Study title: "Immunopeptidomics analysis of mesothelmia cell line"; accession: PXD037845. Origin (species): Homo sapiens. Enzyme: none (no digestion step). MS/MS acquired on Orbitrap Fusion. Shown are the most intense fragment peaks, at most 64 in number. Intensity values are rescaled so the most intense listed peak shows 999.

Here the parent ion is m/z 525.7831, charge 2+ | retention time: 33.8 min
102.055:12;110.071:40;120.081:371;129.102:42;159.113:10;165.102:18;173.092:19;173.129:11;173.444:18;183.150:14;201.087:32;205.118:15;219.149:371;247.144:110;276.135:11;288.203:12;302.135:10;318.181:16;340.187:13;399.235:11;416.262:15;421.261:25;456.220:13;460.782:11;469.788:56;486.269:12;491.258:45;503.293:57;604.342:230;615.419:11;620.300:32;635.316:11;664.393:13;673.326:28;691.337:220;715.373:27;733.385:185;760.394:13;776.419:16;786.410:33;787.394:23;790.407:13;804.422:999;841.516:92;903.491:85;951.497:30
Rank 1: FVAETSQRI (secure)
Theoretical neutral mass: 1049.5506 Da | Precursor mass error: +1.0 ppm | Intensity explained: 76% | Bonds covered: 7 of 8 | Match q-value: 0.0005 | Organism: Homo sapiens | Precursor neutral mass: 1049.552 Da | Order taken from the database: R8-I9
Assignments:
ion	m/z
imm E	102.06
imm F	120.08
int. AE-CO	173.09
int. AE	201.09
a2	219.15
b2	247.14
y2	288.20
int. AET	302.14
b3	318.18
y3-NH3	399.24
y3	416.26
y4-NH3	486.27
y4	503.29
y5	604.34
y6-H2O	715.37
y6	733.39
y7-H2O	786.41
y7-NH3	787.39
y7	804.42
y8	903.49